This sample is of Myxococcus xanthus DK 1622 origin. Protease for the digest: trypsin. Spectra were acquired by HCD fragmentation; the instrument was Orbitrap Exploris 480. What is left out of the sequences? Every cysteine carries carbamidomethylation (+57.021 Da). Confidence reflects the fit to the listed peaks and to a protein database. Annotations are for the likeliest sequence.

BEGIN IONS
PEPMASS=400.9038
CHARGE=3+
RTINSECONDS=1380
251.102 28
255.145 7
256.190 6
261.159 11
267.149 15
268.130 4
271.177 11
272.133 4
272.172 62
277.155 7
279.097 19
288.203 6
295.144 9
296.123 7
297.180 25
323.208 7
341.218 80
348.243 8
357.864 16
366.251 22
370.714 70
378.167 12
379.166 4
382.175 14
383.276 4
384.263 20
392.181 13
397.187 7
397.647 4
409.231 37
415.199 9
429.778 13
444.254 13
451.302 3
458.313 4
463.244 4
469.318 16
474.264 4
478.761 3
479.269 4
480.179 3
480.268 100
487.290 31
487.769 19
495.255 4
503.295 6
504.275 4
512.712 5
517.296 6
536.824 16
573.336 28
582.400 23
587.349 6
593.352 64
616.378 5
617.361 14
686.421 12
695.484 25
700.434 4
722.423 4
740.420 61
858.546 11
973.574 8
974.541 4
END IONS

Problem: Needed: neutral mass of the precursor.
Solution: M = (m/z − 1.00728) × 3 = 1199.690 Da.

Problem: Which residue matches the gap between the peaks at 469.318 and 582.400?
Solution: gap=113.082; residue=leucine or isoleucine (L/I); residue mass=113.084

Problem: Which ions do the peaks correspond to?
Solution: y(3)-H2O+ at 323.208, y(3)+ at 341.218, y(6)++ at 348.243, VDY internal at 378.167, DYL internal at 392.181, y(7)++ at 429.778, y(4)-H2O+ at 451.302, y(4)+ at 469.318, b(9)++ at 479.269, y(8)++ at 487.290, y(9)++ at 536.824, y(5)+ at 582.400, y(6)+ at 695.484, y(7)+ at 858.546, y(8)+ at 973.574

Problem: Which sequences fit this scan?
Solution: GAVDYLLKPPK [confident, 99%]
Looks chimeric with: EPSFFLAHPR [z=3] - y(2)+ at 272.172, y(3)+ at 409.231, y(4)+ at 480.268, y(5)+ at 593.352, y(6)+ at 740.420